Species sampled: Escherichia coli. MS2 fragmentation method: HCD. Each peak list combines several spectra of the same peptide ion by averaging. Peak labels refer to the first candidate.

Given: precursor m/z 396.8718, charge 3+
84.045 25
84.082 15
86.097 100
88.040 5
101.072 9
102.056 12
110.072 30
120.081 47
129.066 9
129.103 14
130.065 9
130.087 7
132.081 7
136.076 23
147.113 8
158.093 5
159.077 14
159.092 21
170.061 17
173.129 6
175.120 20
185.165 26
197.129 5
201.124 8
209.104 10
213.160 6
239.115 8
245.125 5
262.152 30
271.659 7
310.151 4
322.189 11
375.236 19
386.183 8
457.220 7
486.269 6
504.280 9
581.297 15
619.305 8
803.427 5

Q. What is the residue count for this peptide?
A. Number of residues: 10.

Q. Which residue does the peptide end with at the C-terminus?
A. R, that is, arginine.

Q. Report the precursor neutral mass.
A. The calculation (m/z − 1.00728) × 3 returns 1187.594 Da.

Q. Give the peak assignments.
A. y1 +R (175.12); y2 +S (262.15); y3 +L (375.24); y4 +E (504.28); y5 +D (619.31); y7 +AL (803.43); b3 +FTH (386.18); b4 +A (457.22); y1-NH3 (158.09); y2-NH3 (245.13); y4-H2O (486.27); internal-LS-CO (173.13); internal-LS (201.12); internal-HA (209.10); internal-TH (239.12); internal-THA (310.15); internal-HAL (322.19); Imm-E-H2O (84.05); Imm-L/I (86.10); Imm-D (88.04); Imm-E (102.06); Imm-H (110.07); Imm-F (120.08)

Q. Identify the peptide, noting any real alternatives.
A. FTHALDELSR [99%]